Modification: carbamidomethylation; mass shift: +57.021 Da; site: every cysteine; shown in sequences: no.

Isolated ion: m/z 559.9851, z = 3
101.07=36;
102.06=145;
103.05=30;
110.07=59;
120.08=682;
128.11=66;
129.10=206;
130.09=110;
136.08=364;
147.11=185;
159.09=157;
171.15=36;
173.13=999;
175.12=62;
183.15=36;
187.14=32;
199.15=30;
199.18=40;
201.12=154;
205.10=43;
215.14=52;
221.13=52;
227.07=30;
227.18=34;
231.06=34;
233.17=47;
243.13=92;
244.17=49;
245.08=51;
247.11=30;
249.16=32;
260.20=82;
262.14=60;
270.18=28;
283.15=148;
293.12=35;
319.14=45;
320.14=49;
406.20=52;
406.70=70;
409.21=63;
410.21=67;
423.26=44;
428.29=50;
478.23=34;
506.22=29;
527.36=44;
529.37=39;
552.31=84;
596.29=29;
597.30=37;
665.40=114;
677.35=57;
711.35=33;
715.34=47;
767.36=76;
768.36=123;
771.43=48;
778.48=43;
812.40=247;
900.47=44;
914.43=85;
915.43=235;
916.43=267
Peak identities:
102.06: imm E
129.10: y1-H2O
130.09: y1-NH3
136.08: imm Y
147.11: y1
260.20: y2
423.26: y3
428.29: b4
527.36: b5
552.31: y4
665.40: y5
771.43: b7
778.48: y6
900.47: b8
First choice: KLSVVEDELLEYIK
Probability correct: 0.99
Precursor error: +5.8 ppm; Backbone bonds with an ion: 9 of 13; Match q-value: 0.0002; Taxon: Candida albicans; Order taken from the database: K1-V4, E6-D7

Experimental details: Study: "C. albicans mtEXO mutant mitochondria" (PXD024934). Sample origin: Candida albicans. Sample details: material: isolated mitochondria; extract: FASP trypsin digest. Protease: trypsin. Instrument = LTQ Orbitrap Elite; fragmentation = HCD.